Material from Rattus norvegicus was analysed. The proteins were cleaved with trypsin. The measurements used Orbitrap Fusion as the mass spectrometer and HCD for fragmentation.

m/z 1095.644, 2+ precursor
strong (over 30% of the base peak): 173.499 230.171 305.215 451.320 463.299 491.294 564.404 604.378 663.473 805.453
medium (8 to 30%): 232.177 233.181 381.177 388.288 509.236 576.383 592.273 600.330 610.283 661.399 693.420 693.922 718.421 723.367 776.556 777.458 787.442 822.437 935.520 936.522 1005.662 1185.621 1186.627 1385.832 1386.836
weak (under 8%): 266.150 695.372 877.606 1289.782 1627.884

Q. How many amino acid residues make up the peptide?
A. Length: 15 residues.

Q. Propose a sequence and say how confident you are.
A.
1. (tmtpro)-WIGGSPPADQTLVIK(tmtpro), 0.99

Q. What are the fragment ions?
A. 266.15 = internal PPA; 305.22 = cleaved tag; 381.18 = internal PPAD; 451.32 = y1; 463.30 = a1; 491.29 = b1; 509.24 = internal PPADQ; 564.40 = y2; 576.38 = a2; 604.38 = b2; 610.28 = internal PPADQT; 661.40 = b3; 663.47 = y3; 693.42 = y10^2; 718.42 = b4; 776.56 = y4; 777.46 = a5; 787.44 = b5-H2O; 805.45 = b5; 877.61 = y5; 1005.66 = y6; 1185.62 = b9; 1186.63 = b9 iso1; 1385.83 = y10

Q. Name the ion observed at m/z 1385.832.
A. Ion y10 is the peak at m/z 1385.832: the last 10 residues (PPADQTLVIK), charge 1+.

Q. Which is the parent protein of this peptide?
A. Gamma-aminobutyric acid type B receptor subunit 1 (Gabbr1, Q9Z0U4), residues 567 to 581.

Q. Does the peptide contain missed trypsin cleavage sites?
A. The peptide contains none.